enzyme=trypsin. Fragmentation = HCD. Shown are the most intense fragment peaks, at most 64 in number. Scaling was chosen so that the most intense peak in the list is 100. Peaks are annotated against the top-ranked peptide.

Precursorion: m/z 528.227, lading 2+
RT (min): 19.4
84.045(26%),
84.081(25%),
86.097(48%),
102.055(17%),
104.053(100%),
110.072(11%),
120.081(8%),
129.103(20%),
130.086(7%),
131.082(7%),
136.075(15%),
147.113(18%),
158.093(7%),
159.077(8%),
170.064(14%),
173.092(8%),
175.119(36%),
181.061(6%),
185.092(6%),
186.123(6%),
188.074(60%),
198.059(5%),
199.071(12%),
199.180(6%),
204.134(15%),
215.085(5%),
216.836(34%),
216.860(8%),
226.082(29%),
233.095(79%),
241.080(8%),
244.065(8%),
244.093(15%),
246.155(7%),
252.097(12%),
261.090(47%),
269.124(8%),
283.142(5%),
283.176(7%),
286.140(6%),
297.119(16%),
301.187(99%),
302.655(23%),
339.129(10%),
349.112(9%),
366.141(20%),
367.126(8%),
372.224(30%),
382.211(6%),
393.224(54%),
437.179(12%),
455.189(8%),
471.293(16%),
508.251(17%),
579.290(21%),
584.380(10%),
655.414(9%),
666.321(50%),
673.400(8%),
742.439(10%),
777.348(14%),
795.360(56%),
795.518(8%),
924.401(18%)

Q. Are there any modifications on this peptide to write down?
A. No, none.

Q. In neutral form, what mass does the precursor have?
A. Mass (neutral) 1054.439 Da, computed as (m/z − 1.00728) × 2.

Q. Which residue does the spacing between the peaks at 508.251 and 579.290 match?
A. The observed gap, 71.039, agrees with the residue mass of alanine (A), 71.037.

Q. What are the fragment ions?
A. 175.119 y1 | 246.155 y2 | 393.224 y3 | 508.251 y4 | 579.290 y5 | 666.321 y6 | 795.360 y7 | 924.401 y8 | 261.090 b2 | 158.093 y1-NH3 | 777.348 y7-H2O | 233.095 a2 | 84.045 imm E-H2O | 102.055 imm E | 104.053 imm M | 120.081 imm F

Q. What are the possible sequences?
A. MEESADFAR - confident
Likely also present: ENASAIVAPGK, 2+, precursor 528.79. Ions: 147.113 y1 | 204.134 y2 | 244.093 b2 | 301.187 y3 | 372.224 y4 | 471.293 y5 | 584.380 y6 | 655.414 y7